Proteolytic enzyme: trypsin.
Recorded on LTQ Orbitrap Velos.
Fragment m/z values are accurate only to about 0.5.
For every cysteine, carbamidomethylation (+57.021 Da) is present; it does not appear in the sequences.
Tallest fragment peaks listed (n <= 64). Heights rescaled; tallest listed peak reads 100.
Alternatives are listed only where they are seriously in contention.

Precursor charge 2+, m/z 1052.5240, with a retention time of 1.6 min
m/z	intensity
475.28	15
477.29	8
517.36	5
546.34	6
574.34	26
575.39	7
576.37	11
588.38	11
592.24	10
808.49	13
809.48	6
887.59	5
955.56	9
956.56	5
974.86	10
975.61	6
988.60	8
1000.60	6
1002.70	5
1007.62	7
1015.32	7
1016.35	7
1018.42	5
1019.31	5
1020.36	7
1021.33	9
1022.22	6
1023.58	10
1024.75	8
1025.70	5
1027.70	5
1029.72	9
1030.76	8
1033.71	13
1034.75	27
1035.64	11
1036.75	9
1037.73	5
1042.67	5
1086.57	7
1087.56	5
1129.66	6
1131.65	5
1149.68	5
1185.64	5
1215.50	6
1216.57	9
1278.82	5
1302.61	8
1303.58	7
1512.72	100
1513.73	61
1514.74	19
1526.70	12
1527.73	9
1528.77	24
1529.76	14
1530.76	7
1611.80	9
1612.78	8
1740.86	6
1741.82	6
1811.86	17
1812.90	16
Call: (+42.01)-IHAEVPLSEMFGYATQLR, probable
Calculated monoisotopic mass: 2103.0459 Da
Precursor mass error: -5.9 ppm
Intensity explained: 55%
Cleavages seen: 12 of 17
Measured neutral mass: 2103.033 Da
Matched peaks: 1512.72: y(13), 1513.73: y(13) isotope, 574.34: b(5)-H2O, 1811.86: y(16), 1812.90: y(16) isotope, 475.28: b(4)-H2O, 808.49: y(7), 588.38: y(5), 592.24: b(5), 974.86: y(17)++, 955.56: y(8), 1611.80: y(14), 1612.78: y(14) isotope, 1302.61: y(11), 1086.57: y(9), 1303.58: y(11) isotope, 575.39: b(5)-H2O isotope, 1215.50: y(10), 809.48: y(7) isotope, 1000.60: b(9)-H2O, 1741.82: y(15) isotope, 1740.86: y(15), 1131.65: b(10)-H2O, 1018.42: b(9), 1087.56: y(9) isotope, 517.36: y(4), 1149.68: b(10), 956.56: y(8) isotope